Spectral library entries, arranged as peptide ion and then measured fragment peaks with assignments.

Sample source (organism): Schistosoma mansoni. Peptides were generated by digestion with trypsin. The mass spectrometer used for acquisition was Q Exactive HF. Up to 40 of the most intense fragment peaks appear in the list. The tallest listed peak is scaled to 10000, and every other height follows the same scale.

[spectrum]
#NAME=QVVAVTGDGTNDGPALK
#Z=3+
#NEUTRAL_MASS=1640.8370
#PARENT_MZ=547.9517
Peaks
120.0809:3320
143.1175:2595 int VA-CO
147.1122:4221 y(1)
159.0761:1821 int TG
171.1122:2236 int VA
173.1280:1410 int VT-CO
175.1186:1229
182.1284:2196
183.1125:4207 int VT-H2O
199.9361:1460
200.1388:4827 a(2)
201.1231:3645 int VT
210.1233:1910 b(2)-H2O
228.1334:2131 b(2)
257.1962:3218
259.1641:2394
260.1967:2489 y(2)
274.1030:1934 int TGD
282.1816:1670 int PAL
285.1190:970
309.1916:1387 b(3)-H2O
310.1755:4639 b(3)-NH3
327.2014:1648 b(3)
380.2288:3806 b(4)-H2O
381.2123:1769 b(4)-NH3
398.2386:4460 b(4)
428.2853:2395 y(4)
479.2960:1840 b(5)-H2O
485.3077:10000 y(5)
551.2574:989
600.3361:4526 y(6)
664.3680:1135
697.3502:2778 y(7)-NH3
714.3759:7529 y(7)
733.3899:1032
855.4279:1014
872.4452:1644 y(9)
1027.4708:1711 y(11)-NH3
1127.5382:1455 y(12)-H2O
1139.6758:1765
Confidence: 0.99

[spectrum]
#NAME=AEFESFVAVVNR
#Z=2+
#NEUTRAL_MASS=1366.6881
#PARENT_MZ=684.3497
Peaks
104.0527:1155
120.0808:5586 imm F
129.1016:689
147.1126:651
158.0921:1989 y(1)-NH3
173.0916:1619 a(2)
175.1184:2395 y(1)
186.0868:3293
190.0527:694
201.0864:2847 b(2)
216.0978:682
240.0977:654
249.1228:1392 int EF-CO
257.1237:3032
277.1180:1516 int EF
346.1393:645 int FES-H2O
361.2184:604
364.1495:596 int FES
388.2294:1549 y(3)
400.0993:668
487.2996:1577 y(4)
558.3330:4412 y(5)
602.3615:1465
637.3298:2111
657.4012:4966 y(6)
733.3582:614
766.3743:2313
804.4717:4807 y(7)
848.4975:752
864.4913:756
865.4331:6299
891.5005:10000 y(8)
936.5328:1847
964.5095:5005
1002.5406:622 y(9)-H2O
1020.5414:4790 y(9)
1067.5760:1004
1111.5740:7603
1167.6140:3657 y(10)
1182.6155:2761
Confidence: 0.98

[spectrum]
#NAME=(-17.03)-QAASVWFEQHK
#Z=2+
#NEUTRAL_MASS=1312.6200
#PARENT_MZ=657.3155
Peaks
110.0712:917 imm H
120.0807:707 imm F
129.1021:786 y(1)-H2O
130.0860:664 y(1)-NH3
141.0652:673
141.1019:1183
147.1121:851 y(1)
157.1332:922
159.0912:1191 imm W
159.1122:840
185.1282:617
199.1000:576
199.1801:2603
226.1179:562 a(3)
227.1747:1236
244.1652:1126
254.1130:751 b(3)
261.1552:971
266.1603:1324 y(2)-H2O
284.1715:1865 y(2)
313.1505:768 a(4)
323.1346:3921 b(4)-H2O
341.1447:2109 b(4)
394.2073:2349
395.2038:435 y(3)-NH3
422.2017:1675 b(5)-H2O
454.3027:892
523.2615:628 y(4)-H2O
541.2706:1171 y(4)
626.2933:1237 b(6)
688.3394:4138 y(5)
700.3220:682
728.3165:724
828.4944:1256
856.4037:826 y(6)-H2O
857.3943:778 y(6)-NH3
874.4186:10000 y(6)
957.5397:1417
973.4891:861 y(7)
1086.5790:1771
Confidence: 0.99